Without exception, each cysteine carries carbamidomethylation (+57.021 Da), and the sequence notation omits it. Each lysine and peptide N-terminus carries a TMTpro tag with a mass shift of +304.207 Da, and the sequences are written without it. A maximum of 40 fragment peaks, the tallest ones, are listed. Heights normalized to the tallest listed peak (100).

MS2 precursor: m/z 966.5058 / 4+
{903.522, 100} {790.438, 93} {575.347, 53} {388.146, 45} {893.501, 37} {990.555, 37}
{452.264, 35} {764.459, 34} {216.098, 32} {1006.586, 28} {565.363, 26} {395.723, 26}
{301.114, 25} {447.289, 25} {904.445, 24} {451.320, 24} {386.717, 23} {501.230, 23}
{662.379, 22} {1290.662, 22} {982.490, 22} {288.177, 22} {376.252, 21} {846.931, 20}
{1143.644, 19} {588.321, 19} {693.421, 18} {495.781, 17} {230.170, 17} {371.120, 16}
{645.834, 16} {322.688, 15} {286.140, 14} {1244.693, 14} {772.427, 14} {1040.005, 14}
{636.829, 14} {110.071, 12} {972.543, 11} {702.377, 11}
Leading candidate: AAQSQLSQGDLVVAIDGVNTDTMTHLEAQNK
Chance of being right: 0.99
Lower-ranked matches: none in contention
PTMs: only the fixed ones | Chemical formula: C151[13C]14H274N42[15N]4O57S | Monoisotopic mass: 3862.0028 Da | Matched intensity: 70% | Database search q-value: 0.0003 | From protein: LIM domain-binding protein 3 (LDB3, O75112) | Protein positions: 38-68 | Taxon: Homo sapiens | Neutral mass: 3861.994 Da
Peak annotations: 451.320 is y1, 565.363 is y2, 693.421 is y3, 764.459 is y4, 893.501 is y5, 1006.586 is y6, 1143.644 is y7, 1244.693 is y8, 846.931 is y12++, 376.252 is b1, 447.289 is b2, 575.347 is b3, 662.379 is b4, 790.438 is b5, 903.522 is b6, 990.555 is b7, 1290.662 is b10, 772.427 is b5-H2O, 972.543 is b7-H2O, 216.098 is int. QS, 286.140 is int. GDL, 301.114 is int. QGD, 388.146 is int. SQGD, 110.071 is H immonium

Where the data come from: Sample: Homo sapiens. Peptides were produced with trypsin as the protease. These are HCD spectra acquired on Orbitrap Exploris 480.